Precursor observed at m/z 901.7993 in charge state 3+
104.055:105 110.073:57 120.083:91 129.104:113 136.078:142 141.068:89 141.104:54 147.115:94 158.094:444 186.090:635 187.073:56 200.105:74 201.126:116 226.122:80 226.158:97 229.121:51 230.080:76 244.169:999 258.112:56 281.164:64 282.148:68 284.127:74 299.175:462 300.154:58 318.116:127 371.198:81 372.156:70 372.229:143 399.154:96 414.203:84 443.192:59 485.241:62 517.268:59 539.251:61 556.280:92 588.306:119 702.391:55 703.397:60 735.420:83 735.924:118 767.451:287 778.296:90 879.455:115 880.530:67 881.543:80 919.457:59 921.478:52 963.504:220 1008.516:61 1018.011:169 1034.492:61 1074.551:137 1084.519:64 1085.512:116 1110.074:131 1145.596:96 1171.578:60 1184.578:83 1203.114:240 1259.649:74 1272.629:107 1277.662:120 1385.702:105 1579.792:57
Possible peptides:
1. NAIDAAINQNVGHITYSSFVGATDPK [confident]
Theoretical neutral mass: 2702.3300 Da | Explained intensity: 65% | Bond coverage: 15 of 25 | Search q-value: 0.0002 | Protein match: NmrA family NAD(P)-binding protein (KII88_00450, A0AB35FWK6) | Protein positions: 93-118 | Species: Leuconostoc gelidum | Order taken from the database: N1-A2, N8-V11, G12-H13, S18-V20, G21-D24
Peak identities:
147.115,y(1)
244.169,y(2)
588.306,y(6)
921.478,y(9)
1008.516,y(10)
1171.578,y(11)
1272.629,y(12)
1385.702,y(13)
1579.792,y(15)
1018.011,y(19)^2
1074.551,y(20)^2
1110.074,y(21)^2
1145.596,y(22)^2
1203.114,y(23)^2
1259.649,y(24)^2
186.090,b(2)
299.175,b(3)
414.203,b(4)
485.241,b(5)
556.280,b(6)
129.104,y(1)-H2O
226.158,y(2)-H2O
281.164,b(3)-H2O
282.148,b(3)-NH3
539.251,b(6)-NH3
158.094,a(2)
187.073,internal DA
201.126,internal ID-CO
229.121,internal ID
258.112,internal DAA
371.198,internal AIDA
110.073,immonium H
120.083,immonium F
136.078,immonium Y

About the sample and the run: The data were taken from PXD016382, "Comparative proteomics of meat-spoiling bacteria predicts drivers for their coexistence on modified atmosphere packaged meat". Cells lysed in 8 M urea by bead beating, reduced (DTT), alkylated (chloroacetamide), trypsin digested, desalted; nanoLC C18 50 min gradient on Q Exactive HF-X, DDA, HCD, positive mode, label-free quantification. Recorded for this sample: material: bacterial cells; medium: meat simulation medium; time: exponential growth phase. Digested with trypsin. Mass spectrometer Q Exactive HF-X, fragmentation HCD.